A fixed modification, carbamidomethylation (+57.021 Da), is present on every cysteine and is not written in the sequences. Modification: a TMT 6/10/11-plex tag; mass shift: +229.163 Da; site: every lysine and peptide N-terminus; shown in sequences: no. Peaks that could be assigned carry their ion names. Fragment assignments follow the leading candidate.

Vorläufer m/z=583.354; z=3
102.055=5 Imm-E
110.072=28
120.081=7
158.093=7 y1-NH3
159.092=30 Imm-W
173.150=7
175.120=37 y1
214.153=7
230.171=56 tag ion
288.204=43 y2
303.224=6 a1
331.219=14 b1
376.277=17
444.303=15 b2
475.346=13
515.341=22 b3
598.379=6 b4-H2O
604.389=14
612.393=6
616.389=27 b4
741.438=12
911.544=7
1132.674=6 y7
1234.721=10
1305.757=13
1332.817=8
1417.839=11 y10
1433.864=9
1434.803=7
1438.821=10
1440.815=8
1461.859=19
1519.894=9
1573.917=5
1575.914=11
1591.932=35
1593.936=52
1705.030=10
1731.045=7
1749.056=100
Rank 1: TLATWATKELR
ID confidence: 99%
Chemical formula: C74[13C]8H136N18[15N]2O21
Backbone bonds with an ion: 6 of 10
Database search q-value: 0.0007
Protein match: Importin subunit beta-1 (KPNB1, Q14974)
Position in protein: 860-870
Measured neutral mass: 1747.040 Da

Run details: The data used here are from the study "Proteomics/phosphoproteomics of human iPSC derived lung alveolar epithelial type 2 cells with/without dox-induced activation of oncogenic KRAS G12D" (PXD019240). This one is from Homo sapiens. Experimental condition: strain: iPSC line with NKX2-1 GFP and SFTPC tdTomato reporters; material: iPSC-derived alveolar epithelial type 2 cells; genotype: doxycycline-inducible KRAS G12D in AAVS1; extract: whole proteome; tmt mix: doxycycline vs vehicle. Enzymatic digestion was performed using trypsin. Mass spectrometer: Q Exactive HF-X. Charge deconvolution was applied to those fragments whose charge was readable.